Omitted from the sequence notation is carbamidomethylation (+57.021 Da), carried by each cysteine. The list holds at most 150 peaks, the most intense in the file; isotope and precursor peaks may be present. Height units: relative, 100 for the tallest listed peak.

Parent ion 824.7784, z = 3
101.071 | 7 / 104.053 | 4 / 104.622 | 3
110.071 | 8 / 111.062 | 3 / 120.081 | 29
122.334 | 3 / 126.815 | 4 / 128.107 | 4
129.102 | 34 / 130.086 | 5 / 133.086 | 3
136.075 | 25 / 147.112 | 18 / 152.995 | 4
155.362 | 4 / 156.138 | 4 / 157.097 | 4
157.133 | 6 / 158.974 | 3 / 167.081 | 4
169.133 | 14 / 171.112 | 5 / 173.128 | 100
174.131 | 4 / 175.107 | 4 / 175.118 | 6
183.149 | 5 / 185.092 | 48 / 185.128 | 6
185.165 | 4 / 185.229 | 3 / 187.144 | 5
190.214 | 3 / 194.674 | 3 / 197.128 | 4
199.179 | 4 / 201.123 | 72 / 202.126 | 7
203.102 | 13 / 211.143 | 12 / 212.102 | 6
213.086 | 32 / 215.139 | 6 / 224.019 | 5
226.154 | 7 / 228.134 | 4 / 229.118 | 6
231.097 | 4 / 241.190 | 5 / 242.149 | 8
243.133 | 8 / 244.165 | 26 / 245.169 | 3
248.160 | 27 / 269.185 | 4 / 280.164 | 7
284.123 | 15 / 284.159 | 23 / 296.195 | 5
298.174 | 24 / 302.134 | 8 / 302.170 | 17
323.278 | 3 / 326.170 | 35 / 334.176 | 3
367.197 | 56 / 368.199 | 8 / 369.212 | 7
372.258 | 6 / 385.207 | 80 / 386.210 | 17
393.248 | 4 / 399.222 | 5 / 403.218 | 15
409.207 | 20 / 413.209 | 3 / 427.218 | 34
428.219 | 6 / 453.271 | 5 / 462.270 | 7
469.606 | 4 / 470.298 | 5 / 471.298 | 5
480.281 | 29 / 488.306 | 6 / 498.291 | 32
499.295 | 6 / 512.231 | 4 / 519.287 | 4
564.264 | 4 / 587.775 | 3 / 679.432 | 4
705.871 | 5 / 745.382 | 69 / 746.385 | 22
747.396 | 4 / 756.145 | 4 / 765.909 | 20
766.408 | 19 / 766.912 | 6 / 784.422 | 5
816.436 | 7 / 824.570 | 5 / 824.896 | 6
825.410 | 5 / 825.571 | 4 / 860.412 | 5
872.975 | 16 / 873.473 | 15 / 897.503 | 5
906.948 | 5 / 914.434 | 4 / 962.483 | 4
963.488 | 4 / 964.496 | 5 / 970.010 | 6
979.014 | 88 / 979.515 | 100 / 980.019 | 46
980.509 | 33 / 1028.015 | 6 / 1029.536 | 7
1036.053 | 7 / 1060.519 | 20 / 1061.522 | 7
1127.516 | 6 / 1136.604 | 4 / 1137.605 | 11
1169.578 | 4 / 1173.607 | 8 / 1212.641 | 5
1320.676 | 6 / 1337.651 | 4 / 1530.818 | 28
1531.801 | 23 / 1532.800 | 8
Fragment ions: 147.112 y(1) +K, 248.160 y(2) +T, 519.287 y(4) +RD, 745.382 y(6) +PE, 860.412 y(7) +D, 1060.519 y(9) +SI, 1173.607 y(10) +I, 1320.676 y(11) +F, 1530.818 y(13) +PL, 765.909 y(13)++, 816.436 y(14)++ +T, 872.975 y(15)++ +L, 979.014 y(17)++ +PD, 1136.604 y(20)++ +TTL, 201.123 b(2) +SI, 302.170 b(3) +T, 403.218 b(4) +T, 129.102 y(1)-H2O, 130.086 y(1)-NH3, 970.010 y(17)-H2O++, 284.159 b(3)-H2O, 385.207 b(4)-H2O, 498.291 b(5)-H2O, 173.128 a(2), 175.107 TT-CO internal, 183.149 LP-CO internal, 185.092 PD-CO internal, 187.144 IT-CO internal, 197.128 IT-H2O internal, 203.102 TT internal, 211.143 LP internal, 213.086 PD internal, 215.139 IT internal, 229.118 DL internal, 326.170 LPD internal, 427.218 TLPD internal, 471.298 PLFI internal, 120.081 F immonium, 174.131 a(2) isotope, 202.126 b(2) isotope, 386.210 b(4)-H2O isotope, 428.219 TLPD internal isotope, 499.295 b(5)-H2O isotope, 746.385 y(6) isotope, 766.408 y(13)++ isotope, 766.912 y(13)++ 2nd isotope, 873.473 y(15)++ isotope, 979.515 y(17)++ isotope, 980.019 y(17)++ 2nd isotope, 1061.522 y(9) isotope
First choice: SITTLPDLTPLFISIDPERDTK
Probability correct: 0.99
Molecular formula: C111H182N26O37
Theoretical neutral mass: 2471.3159 Da
Cleavages seen: 15 of 21
Protein: Protein SCO1 homolog, mitochondrial (SCO1, O75880)
Residues: 189-210
Organism: Homo sapiens
Neutral mass: 2471.313 Da

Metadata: The sample comes from Homo sapiens. Method used for fragmentation: HCD.